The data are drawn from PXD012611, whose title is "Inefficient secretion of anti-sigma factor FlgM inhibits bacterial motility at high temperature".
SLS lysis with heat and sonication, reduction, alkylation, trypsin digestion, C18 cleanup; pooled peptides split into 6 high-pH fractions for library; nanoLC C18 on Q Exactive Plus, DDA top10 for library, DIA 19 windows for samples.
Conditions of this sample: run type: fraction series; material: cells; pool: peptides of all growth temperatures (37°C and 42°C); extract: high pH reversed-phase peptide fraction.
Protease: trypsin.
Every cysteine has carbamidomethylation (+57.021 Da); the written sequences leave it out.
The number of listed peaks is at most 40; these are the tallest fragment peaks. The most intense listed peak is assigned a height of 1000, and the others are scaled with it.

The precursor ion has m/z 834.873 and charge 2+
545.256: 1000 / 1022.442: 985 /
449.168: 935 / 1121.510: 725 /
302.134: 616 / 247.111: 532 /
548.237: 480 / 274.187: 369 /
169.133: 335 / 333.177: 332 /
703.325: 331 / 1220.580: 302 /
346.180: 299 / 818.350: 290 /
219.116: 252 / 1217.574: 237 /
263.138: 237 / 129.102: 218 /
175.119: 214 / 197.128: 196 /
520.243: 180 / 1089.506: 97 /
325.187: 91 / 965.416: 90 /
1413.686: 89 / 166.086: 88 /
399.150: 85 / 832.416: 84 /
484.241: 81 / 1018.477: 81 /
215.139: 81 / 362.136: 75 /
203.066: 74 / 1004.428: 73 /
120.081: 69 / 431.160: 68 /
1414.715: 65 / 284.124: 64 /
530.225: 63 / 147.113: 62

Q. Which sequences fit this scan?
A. SDVM(ox)VVGFDGTPDGEK - 99%

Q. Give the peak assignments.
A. y1 (147.113), y3 (333.177), y5 (545.256), y7 (703.325), y8 (818.350), y9 (965.416), y10 (1022.442), y11 (1121.510), y12 (1220.580), b2 (203.066), b3 (302.134), b4 (449.168), b5 (548.237), y1-H2O (129.102), y10-H2O (1004.428), b3-H2O (284.124), b4-H2O (431.160), b5-CH4SO (484.241), b5-H2O (530.225), a5 (520.243), int VM(ox)-CO (219.116), int VM(ox) (247.111), int VM(ox)V (346.180), int DVM(ox) (362.136), int PDGE (399.150), immonium F (120.081)

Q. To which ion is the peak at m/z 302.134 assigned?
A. m/z 302.134: b3, the first 3 residues (SDV), charge 1+.

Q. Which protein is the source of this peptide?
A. Ribose import binding protein RbsB (rbsB, P02925), residues 232 to 247.

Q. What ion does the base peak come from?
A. m/z 545.256 corresponds to y5, i.e. the last 5 residues (PDGEK), charge 1+.